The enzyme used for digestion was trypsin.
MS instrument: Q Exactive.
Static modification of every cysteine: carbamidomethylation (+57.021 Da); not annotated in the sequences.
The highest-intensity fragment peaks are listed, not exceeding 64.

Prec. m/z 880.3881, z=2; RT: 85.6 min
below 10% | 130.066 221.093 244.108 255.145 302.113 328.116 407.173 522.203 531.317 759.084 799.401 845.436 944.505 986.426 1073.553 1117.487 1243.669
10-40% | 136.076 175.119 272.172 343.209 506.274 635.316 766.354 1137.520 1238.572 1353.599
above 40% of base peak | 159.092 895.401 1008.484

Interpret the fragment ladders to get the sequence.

Charge 2+ and m/z 880.3881 put the neutral mass of the precursor at 1758.762 Da.

The y ions, taken from the C-terminus, build up from water plus a proton (19.018):
y1 175.119: +156.101 = R
y2 272.172: +97.053 = P
y3 343.209: +71.037 = A
y4 506.274: +163.065 = Y
y5 635.316: +129.042 = E
y6 766.354: +131.038 = M
y7 895.401: +129.047 = E
y8 1008.484: +113.083 = L/I
y9 1137.520: +129.036 = E
y10 1238.572: +101.052 = T
y11 1353.599: +115.027 = D
Between the last y ion and the whole peptide (MH+): 406.17 = a gap of unknown composition

b fragments, read from the N-terminus, starting with one proton (1.007):
b2 221.093: +220.086 = a mass that would fit G + Y
b3 407.173: +186.080 = W
b4 522.203: +115.030 = D

Partial sequence: <220.086>WDTELEMEYAPR. Leu and Ile weigh the same, so both are written L.

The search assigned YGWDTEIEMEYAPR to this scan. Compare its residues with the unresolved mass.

220.086 Da is YG, whose residues add up to 220.085.
The peptide's calculated mass is 1758.756 Da.

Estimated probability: 99%
Matched peaks: immonium W (159.092), y8 (1008.484), y7 (895.401), immonium Y (136.076), y11 (1353.599), y9 (1137.520), y10 (1238.572), y6 (766.354), y2 (272.172), y4 (506.274), y3 (343.209), y1 (175.119), y5 (635.316), b2 (221.093), b4 (522.203), y2-NH3 (255.145), b3 (407.173), WD internal (302.113), GW internal (244.108)